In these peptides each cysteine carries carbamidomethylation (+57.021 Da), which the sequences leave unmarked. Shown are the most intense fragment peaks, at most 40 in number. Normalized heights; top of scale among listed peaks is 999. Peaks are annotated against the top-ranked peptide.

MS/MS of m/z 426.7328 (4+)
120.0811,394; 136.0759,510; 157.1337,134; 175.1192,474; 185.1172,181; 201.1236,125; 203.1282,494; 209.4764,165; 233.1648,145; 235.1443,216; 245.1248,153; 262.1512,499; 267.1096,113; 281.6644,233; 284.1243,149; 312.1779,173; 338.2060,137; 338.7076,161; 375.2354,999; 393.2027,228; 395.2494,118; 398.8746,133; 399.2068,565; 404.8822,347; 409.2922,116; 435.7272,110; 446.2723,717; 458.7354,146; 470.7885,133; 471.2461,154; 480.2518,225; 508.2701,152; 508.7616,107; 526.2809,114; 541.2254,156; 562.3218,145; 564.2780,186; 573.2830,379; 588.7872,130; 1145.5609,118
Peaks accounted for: y1 = 175.1192; y2 = 262.1512; y3 = 375.2354; y4 = 446.2723; b2 = 267.1096; b9^2+ = 480.2518; b11 = 1145.5609; b11^2+ = 573.2830; y2-17 = 245.1248; b8-18^2+ = 435.7272; b9-18^2+ = 471.2461; b11-18^2+ = 564.2780; LS internal = 201.1236; PAD internal = 284.1243; PADAAD internal = 541.2254
Candidate sequences:
1. EHKPLPADAADLALSR: good
Modifications: none | Chemical formula: C74H122N22O24 | Calculated mass: 1702.9002 Da | Intensity explained: 46% | Bond coverage: 7 of 15 | Neutral mass: 1702.902 Da

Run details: The sample was prepared from Cupriavidus necator H16. Conditions of this sample: strain: H16 (DSM 428); genome: GCA_000009285.2; material: whole cells; setting: chemostat steady state; medium: minimal medium, ammonium limitation (fructose carbon source); dilution rate: 0.25 per hour. Proteolytic enzyme: trypsin. Spectra were acquired by HCD fragmentation; the instrument was Q Exactive HF.